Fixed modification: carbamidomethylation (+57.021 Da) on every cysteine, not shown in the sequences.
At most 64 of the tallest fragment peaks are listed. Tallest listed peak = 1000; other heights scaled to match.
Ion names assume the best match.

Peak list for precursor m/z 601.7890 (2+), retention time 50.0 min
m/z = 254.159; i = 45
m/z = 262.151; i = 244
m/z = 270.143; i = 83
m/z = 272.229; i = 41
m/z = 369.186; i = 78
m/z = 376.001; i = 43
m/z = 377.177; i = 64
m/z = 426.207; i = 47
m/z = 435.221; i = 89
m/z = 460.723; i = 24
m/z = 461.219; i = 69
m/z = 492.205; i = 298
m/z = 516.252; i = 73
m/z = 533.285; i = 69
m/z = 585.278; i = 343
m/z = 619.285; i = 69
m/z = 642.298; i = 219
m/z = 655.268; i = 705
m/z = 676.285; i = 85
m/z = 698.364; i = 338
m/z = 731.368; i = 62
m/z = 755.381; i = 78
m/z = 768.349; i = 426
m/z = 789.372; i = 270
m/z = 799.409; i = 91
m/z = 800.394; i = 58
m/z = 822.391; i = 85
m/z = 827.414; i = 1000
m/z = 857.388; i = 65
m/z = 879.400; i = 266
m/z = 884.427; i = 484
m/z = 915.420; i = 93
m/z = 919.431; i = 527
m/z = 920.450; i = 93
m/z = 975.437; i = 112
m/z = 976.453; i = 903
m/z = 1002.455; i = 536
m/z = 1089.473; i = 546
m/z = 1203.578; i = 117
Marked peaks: 262.151 -> y2, 270.143 -> b3-H2O, 377.177 -> y3, 435.221 -> b4, 492.205 -> y4, 655.268 -> y5, 768.349 -> y6, 915.420 -> y7, 1002.455 -> y8, 1089.473 -> y9
Top hit: ISSFLYDDSR
Reliability: confident, 99%
Elemental formula: C53H79N13O19; Mass error: +1.6 ppm; Explained intensity: 35%; Precursor neutral mass: 1201.563 Da

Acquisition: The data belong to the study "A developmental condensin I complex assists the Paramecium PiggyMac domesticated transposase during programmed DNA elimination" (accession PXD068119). The sample was taken from Paramecium tetraurelia. Digested with trypsin. Acquisition was done on timsTOF Pro 2.